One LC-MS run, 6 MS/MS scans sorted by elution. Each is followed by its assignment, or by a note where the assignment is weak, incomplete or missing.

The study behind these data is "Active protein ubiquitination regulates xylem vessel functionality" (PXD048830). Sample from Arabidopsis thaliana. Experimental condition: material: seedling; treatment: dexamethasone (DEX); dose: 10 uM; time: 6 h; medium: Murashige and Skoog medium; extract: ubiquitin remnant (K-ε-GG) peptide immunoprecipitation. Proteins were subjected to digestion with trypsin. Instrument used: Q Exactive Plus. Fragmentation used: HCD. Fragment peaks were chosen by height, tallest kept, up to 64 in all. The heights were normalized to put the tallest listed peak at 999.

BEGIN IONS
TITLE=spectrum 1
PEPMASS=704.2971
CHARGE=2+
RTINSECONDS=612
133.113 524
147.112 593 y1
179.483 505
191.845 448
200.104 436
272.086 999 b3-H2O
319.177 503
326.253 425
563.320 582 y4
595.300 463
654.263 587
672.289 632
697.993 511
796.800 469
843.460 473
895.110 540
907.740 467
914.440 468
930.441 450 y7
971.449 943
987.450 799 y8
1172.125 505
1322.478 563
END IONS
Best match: DSSMGGYM[+15.9949]SSK[+114.0429]K (0.45); else DSSM[+15.9949]GGYMSSK[+114.0429]K (0.40)
Observed mass: 1406.580 Da

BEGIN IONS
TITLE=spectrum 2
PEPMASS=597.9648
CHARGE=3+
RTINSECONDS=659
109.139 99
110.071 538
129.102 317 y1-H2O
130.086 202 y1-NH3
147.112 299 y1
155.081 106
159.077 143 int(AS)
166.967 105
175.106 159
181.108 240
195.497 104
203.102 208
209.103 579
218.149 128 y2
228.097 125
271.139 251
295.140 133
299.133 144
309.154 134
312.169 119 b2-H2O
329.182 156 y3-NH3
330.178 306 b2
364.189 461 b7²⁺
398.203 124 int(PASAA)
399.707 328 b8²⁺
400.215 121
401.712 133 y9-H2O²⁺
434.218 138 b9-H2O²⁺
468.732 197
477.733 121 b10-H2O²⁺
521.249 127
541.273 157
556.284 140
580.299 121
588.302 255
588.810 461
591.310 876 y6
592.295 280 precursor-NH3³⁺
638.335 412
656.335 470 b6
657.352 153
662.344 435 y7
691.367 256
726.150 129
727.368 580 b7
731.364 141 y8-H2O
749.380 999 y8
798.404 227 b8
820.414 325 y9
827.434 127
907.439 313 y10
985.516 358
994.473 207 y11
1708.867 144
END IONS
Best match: SK[+114.0429]PASAAASSASAGTSQAK (0.99)
Modified residues: a diglycine remnant of ubiquitin on K2
Calculated mass: 1790.8759 Da
Bonds covered: 11 of 18
Observed mass: 1790.873 Da

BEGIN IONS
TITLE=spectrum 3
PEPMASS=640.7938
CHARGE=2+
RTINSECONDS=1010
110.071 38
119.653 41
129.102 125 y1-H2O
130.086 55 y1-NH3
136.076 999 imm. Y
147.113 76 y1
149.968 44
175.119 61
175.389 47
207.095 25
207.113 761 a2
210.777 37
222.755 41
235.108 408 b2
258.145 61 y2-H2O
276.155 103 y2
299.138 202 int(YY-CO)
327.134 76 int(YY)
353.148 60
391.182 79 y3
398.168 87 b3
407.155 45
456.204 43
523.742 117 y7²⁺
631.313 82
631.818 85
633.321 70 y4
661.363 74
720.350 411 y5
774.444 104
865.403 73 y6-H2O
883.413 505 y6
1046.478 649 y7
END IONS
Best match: AYYYSK[+114.0429]DEK (0.99)
Modified residues: a diglycine remnant of ubiquitin on K6
Calculated mass: 1279.5721 Da
Bonds covered: 7 of 8
Observed mass: 1279.573 Da

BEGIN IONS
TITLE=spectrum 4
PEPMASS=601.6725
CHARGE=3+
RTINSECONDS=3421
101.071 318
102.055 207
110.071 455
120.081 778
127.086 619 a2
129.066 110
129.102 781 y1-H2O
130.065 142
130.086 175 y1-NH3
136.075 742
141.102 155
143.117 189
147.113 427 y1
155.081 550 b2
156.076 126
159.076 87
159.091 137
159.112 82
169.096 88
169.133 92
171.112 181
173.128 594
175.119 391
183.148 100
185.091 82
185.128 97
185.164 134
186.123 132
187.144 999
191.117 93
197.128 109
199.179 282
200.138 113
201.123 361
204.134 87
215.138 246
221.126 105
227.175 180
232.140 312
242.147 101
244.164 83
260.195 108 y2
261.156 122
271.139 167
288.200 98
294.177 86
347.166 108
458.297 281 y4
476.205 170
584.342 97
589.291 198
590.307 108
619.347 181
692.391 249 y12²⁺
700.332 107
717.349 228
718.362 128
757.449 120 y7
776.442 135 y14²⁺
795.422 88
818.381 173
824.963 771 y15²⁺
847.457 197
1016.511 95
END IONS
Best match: GPPPAPK[+114.0429]SSIDALPTIK (0.90)
Modified residues: a diglycine remnant of ubiquitin on K7
Calculated mass: 1801.9938 Da
Bonds covered: 7 of 16
Observed mass: 1801.996 Da

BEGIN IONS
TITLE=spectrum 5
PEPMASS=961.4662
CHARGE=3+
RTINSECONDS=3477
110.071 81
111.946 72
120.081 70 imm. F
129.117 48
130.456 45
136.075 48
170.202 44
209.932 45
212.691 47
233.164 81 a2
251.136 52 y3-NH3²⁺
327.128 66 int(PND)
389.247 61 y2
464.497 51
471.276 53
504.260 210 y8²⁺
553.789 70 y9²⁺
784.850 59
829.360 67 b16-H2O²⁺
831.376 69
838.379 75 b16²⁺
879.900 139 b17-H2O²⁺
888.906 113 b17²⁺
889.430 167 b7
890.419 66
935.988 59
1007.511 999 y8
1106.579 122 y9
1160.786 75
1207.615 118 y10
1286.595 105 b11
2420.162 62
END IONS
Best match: FLDEERVPNDASSSGATVPSGFTEK[+114.0429]K (0.55)
Observed mass: 2881.377 Da

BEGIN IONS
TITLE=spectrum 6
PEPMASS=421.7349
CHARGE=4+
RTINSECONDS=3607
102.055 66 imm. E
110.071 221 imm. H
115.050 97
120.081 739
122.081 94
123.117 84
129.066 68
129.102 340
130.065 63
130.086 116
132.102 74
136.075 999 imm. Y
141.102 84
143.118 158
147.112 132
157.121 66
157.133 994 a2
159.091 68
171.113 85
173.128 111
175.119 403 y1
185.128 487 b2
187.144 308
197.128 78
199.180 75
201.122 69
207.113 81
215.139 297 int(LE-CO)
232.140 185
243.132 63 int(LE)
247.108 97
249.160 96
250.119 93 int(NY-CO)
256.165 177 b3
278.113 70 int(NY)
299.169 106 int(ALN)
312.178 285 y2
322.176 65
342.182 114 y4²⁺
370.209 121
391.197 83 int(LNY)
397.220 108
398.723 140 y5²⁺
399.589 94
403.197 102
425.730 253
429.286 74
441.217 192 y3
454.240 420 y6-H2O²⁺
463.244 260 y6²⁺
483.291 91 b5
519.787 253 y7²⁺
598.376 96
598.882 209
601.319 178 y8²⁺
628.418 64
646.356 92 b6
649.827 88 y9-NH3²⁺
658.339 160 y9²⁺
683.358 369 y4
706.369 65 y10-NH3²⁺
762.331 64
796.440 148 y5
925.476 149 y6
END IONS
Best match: ALALNYLEIK[+114.0429]EHR (0.99)
Modified residues: a diglycine remnant of ubiquitin on K10
Calculated mass: 1682.9104 Da
Bonds covered: 11 of 12
Observed mass: 1682.910 Da